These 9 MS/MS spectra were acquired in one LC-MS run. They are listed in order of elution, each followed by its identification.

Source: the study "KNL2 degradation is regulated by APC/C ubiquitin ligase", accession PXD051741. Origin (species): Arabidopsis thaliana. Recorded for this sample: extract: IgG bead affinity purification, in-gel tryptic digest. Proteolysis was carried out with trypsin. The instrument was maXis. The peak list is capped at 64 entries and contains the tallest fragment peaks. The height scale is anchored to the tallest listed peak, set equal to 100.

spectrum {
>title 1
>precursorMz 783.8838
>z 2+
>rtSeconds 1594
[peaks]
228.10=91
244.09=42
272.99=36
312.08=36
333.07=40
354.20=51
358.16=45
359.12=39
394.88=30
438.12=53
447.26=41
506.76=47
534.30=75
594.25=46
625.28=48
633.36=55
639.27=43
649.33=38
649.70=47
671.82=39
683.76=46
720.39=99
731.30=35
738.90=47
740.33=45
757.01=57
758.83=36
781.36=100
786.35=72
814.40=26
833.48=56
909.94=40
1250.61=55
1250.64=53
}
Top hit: SSAASSDQLSVSTQAK
Match probability: 0.90
Formula: C62H107N19O28
Annotated peaks:
228.10	b3-H2O
447.26	y4
534.30	y5
633.36	y6
720.39	y7
833.48	y8
1250.61	y12

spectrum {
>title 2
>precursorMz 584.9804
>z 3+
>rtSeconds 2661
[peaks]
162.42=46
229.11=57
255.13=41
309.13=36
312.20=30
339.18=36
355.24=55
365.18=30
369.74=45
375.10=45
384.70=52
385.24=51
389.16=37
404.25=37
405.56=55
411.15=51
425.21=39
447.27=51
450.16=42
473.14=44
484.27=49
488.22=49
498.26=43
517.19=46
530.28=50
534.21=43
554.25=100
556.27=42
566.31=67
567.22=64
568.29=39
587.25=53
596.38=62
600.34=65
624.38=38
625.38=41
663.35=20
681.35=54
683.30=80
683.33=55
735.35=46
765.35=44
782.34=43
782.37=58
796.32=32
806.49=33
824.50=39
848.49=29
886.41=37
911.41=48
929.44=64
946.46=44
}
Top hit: KRPELISFVEESYR
Match probability: 0.90
Formula: C79H125N21O24
Annotated peaks:
425.21	y3
554.25	y4
556.27	y9-H2O²⁺
600.34	b10²⁺
624.38	b5
683.30	y5
782.37	y6
806.49	b7-H2O
824.50	b7
929.44	y7

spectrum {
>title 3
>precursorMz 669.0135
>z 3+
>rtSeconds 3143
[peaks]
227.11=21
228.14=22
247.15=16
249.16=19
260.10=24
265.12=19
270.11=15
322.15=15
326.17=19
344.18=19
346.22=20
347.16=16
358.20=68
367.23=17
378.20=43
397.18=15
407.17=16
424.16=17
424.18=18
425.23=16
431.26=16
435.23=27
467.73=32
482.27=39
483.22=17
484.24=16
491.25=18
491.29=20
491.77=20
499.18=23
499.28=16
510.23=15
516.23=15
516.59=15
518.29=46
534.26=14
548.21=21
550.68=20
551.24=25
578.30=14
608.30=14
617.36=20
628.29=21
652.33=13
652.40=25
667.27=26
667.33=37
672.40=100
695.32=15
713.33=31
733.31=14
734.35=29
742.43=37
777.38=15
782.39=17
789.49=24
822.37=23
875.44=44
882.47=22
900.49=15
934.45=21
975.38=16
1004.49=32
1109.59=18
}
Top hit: LRPDIFGTTEEEVSNAVK
Match probability: 0.90
Formula: C87H141N23O31
Annotated peaks:
431.26	y4
482.27	b4
518.29	y5
617.36	y6
742.43	b6
875.44	y8
882.47	b8-H2O
900.49	b8
1004.49	y9

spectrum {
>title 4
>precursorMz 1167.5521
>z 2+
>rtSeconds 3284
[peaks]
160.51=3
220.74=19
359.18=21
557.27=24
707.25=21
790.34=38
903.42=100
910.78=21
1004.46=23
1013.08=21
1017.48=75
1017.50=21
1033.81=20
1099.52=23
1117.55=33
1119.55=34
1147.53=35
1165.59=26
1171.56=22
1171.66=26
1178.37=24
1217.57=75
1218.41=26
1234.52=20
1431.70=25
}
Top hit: SSM(ox)EPEIITIAEPEVEESATR
Match probability: 0.90
Formula: C97H160N24O40S
Annotated peaks:
790.34	b7
903.42	b8
1004.46	b9
1017.48	y9
1099.52	b10-H2O
1117.55	b10
1217.57	y11
1431.70	y13

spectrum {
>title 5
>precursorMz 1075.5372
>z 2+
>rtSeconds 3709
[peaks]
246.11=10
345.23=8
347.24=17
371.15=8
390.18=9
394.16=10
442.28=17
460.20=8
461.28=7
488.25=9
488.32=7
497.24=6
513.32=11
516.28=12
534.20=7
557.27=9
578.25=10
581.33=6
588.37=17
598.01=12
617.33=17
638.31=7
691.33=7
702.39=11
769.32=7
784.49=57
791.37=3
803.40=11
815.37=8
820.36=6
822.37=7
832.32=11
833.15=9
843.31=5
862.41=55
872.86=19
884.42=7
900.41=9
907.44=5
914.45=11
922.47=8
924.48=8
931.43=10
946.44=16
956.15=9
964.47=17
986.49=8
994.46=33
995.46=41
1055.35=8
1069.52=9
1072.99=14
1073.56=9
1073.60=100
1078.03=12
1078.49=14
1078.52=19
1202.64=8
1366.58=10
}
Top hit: FEVSDIEQGDM(ox)VPVLQSLK
Match probability: 0.90
Formula: C94H152N22O33S
Annotated peaks:
578.25	b5
588.37	y5
691.33	b6
784.49	y7
820.36	b7
1202.64	y11
1366.58	b12

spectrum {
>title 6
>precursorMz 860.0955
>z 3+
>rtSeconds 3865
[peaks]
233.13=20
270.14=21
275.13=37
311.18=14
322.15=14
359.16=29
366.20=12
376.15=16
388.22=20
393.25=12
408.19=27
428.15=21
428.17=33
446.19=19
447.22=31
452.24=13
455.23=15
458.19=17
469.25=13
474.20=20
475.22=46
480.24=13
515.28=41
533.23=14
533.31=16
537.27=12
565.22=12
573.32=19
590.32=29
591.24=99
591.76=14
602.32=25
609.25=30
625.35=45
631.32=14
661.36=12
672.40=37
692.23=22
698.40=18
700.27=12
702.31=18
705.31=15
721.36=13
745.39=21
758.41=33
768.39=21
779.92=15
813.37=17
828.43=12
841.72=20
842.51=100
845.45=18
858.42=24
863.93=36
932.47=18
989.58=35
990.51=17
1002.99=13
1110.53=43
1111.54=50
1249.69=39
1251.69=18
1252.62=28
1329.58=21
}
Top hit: ETNNNPHEFVFPYFGLGQVQLK
Match probability: 0.90
Formula: C120H172N30O34
Annotated peaks:
393.25	y7²⁺
408.19	int. FPY
533.23	b9-H2O²⁺
591.76	b10²⁺
625.35	y11²⁺
672.40	y6
705.31	b12-NH3²⁺
745.39	y19³⁺
842.51	y8
989.58	y9
1249.69	y11
1329.58	b11

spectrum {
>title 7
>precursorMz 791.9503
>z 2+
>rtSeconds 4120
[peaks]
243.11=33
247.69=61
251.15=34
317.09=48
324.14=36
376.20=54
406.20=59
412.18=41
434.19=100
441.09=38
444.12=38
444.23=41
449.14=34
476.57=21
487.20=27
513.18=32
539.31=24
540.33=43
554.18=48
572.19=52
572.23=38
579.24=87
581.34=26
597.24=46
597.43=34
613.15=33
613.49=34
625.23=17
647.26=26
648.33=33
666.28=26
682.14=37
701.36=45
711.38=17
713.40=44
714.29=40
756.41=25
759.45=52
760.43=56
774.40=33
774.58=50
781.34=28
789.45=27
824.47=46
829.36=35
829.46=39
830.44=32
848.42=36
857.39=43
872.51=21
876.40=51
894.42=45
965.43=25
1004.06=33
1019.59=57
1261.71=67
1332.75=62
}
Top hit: HLAIEFLVTLAEAR
Match probability: 0.90
Formula: C73H119N19O20
Annotated peaks:
251.15	b2
711.38	b6
824.47	b7
872.51	y8
1019.59	y9
1261.71	y11
1332.75	y12

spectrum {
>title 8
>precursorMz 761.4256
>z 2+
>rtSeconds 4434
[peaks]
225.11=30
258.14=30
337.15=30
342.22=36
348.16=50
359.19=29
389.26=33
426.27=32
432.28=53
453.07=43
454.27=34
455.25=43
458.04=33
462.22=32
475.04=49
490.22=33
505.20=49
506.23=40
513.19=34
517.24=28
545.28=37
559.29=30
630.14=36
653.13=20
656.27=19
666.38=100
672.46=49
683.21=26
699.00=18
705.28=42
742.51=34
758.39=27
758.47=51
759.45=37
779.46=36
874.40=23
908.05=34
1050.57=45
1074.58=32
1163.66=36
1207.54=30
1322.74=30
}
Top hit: SLSALGDVIYALATK
Match probability: 0.90
Formula: C69H116N16O22
Annotated peaks:
359.19	b4
432.28	y4
454.27	b5-H2O
666.38	y6
779.46	y7
1050.57	y10
1163.66	y11

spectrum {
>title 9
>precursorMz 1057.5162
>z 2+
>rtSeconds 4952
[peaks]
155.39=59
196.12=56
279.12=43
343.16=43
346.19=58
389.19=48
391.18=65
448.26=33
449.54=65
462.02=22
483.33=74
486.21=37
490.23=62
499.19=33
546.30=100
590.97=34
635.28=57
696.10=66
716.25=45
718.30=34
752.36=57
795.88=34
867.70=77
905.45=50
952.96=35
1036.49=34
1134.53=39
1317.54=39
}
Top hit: DVQFYVEVM(ox)DVVQSLGGGR
Match probability: 0.90
Formula: C92H144N24O31S
Annotated peaks:
343.16	b3
346.19	y4
490.23	b4
546.30	y6
635.28	b5-H2O
752.36	b6